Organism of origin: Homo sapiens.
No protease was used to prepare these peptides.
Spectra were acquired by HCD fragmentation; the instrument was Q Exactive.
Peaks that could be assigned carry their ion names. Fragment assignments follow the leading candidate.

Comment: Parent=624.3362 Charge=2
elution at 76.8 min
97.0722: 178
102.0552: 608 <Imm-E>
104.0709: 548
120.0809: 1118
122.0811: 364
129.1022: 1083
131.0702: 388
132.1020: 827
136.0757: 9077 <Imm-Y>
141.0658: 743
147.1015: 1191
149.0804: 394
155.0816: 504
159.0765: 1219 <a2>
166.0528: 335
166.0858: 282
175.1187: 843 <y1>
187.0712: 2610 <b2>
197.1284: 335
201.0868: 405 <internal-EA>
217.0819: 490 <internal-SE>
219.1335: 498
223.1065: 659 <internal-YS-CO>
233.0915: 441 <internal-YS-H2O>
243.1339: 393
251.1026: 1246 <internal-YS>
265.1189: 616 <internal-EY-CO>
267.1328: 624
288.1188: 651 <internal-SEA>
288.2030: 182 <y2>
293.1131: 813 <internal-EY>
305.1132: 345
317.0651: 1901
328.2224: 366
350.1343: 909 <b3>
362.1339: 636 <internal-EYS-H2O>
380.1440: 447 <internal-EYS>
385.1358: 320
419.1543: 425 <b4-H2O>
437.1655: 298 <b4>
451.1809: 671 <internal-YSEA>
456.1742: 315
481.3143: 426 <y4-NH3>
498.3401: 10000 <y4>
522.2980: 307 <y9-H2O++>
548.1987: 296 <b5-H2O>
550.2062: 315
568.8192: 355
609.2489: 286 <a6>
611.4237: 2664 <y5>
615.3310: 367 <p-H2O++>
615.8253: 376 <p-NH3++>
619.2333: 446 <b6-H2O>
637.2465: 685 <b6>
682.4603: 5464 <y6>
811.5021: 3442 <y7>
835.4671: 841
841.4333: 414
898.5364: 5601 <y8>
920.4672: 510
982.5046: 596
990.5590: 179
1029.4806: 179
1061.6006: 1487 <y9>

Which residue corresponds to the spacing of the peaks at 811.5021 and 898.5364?
The separation is 87.0343, consistent with serine (S) at residue mass 87.0320.

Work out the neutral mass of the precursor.
Subtract 1.00728 from the m/z and multiply the result by 2: 1246.658 Da.

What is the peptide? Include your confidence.
GEYSEAIPILR, probability 0.99

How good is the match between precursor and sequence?
Error +1.7 ppm vs. calculated m/z 624.3352.